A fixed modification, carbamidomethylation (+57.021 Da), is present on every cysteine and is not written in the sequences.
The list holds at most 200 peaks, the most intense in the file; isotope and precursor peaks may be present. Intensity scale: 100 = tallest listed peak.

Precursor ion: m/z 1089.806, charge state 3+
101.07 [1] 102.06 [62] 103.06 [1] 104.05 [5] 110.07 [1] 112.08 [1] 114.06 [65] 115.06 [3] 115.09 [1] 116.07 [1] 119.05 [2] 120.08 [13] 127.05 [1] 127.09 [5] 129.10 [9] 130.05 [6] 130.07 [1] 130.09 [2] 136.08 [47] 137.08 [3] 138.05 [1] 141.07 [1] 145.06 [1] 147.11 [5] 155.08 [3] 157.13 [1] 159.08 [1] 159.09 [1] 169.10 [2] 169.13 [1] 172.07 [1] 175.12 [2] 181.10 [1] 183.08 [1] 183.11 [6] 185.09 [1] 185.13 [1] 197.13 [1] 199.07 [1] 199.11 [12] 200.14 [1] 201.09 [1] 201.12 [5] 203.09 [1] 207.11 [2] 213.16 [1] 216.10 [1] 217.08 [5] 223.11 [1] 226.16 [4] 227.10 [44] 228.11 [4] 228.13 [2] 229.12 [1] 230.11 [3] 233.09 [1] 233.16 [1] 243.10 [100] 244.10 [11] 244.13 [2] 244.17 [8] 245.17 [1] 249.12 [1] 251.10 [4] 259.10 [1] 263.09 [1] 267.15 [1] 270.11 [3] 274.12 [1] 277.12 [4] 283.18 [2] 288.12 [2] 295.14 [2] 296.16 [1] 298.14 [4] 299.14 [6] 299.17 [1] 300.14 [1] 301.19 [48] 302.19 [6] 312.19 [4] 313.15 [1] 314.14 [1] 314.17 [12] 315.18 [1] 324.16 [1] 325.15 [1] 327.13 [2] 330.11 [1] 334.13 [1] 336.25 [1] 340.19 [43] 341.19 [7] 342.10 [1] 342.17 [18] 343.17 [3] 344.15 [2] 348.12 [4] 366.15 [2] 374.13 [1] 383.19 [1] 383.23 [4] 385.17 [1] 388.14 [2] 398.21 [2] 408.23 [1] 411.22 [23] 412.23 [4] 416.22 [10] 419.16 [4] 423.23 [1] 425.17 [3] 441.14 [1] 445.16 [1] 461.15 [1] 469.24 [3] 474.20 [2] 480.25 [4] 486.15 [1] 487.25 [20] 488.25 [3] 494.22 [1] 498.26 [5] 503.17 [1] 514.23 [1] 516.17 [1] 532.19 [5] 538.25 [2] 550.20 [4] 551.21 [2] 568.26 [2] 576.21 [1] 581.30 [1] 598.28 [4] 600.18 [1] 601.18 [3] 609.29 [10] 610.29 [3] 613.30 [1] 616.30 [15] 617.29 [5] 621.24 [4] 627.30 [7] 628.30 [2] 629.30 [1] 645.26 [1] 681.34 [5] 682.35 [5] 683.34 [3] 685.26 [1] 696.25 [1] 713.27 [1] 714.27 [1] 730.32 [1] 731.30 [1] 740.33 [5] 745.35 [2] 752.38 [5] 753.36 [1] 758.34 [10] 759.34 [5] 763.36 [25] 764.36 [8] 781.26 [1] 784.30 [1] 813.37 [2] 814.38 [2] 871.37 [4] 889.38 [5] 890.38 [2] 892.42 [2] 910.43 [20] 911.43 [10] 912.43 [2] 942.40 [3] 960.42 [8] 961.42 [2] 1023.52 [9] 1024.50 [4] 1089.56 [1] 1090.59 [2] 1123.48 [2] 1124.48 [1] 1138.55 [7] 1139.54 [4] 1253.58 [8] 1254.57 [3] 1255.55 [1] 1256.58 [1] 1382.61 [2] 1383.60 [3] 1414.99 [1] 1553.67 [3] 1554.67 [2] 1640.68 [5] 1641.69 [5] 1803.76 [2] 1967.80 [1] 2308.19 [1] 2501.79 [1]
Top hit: (ac)-AEVPELASEMMAYYSGNEDDLFFEADGPK
Probability: 0.99
Elemental formula: C144H207N31O52S2 | Explained intensity: 79% | Bonds covered: 20 of 28 | Protein: Interleukin-1 beta (IL1B, P01584) | Residues: 2-30
Fragment annotation: b2 243.10; b1 114.06; imm E 102.06; y3 301.19; imm Y 136.08; int. PE 227.10; int. PEL 340.19; y7 763.36; int. PELA 411.22; y8 910.43; y5 487.25; b3 342.17; y6 616.30; imm F 120.08; a3 314.17; int. PE-CO 199.11; b2 isotope 244.10; y8 isotope 911.43; y4 416.22; y9 1023.52; y1-H2O 129.10; y7 isotope 764.36; y2 244.17; y11 1253.58; int. PEL isotope 341.19; y10 1138.55; int. PELASE 627.30; y3 isotope 302.19; int. YY-CO 299.14; y6 isotope 617.29; int. PELAS 498.26; int. GP-CO 127.09; int. EV-CO 201.12; imm M 104.05; y1 147.11; b6 681.34; int. SE 217.08; b7 752.38; y13-NH3++ 740.33; int. PELA isotope 412.23; y2-H2O 226.16; int. ASEM 419.16; int. SEM 348.12; int. PE isotope 228.11; int. YS 251.10; int. FE 277.12; y6-H2O 598.28; int. DGP 270.11; b1 isotope 115.06; y14 1553.67; int. GP 155.08; y5-H2O 469.24; b3 isotope 343.17; imm Y isotope 137.08; int. SGNE 388.14; y5++ 244.13; int. ASE 288.12; y4-H2O 398.21; y1-NH3 130.09; int. MAY 366.15; y12 1382.61; y16 1803.76; b5 568.26; y8-H2O 892.42; int. FF 295.14; int. YY 327.13; y3-H2O 283.18; y14 isotope 1554.67; int. DDL 344.15; y8 2nd isotope 912.43; y7-H2O 745.35; int. PELASE isotope 628.30; int. EV 229.12; int. MMA 334.13; int. SE-H2O 199.07; int. SG-H2O 127.05; int. YS-H2O 233.09; int. MM 263.09; int. VP 197.13; b3-H2O 324.16; int. VP-CO 169.13; int. YS-CO 223.11; a3 isotope 315.18; int. LA-CO 157.13; int. LFF 408.23; int. SEM-H2O 330.11; int. EA 201.09; int. SG 145.06; int. MA 203.09; int. AS-H2O 141.07; int. GN 172.07; int. PELASE 2nd isotope 629.30; int. LA 185.13; int. FE-CO 249.12; int. AS 159.08; y6-NH3++ 300.14; int. EA-H2O 183.08; int. FF-CO 267.15; imm E isotope 103.06; int. SGN 259.10; y2 isotope 245.17

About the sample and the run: Sample source (organism): Homo sapiens. Conditions of this sample: material: peripheral blood mononuclear cells; treatment: inflammatory stimulation; extract: cytoplasmic protein fraction; method: Q Exactive, shotgun LC-MS/MS. Peptides were generated by digestion with trypsin. The experiment used HCD for fragmentation.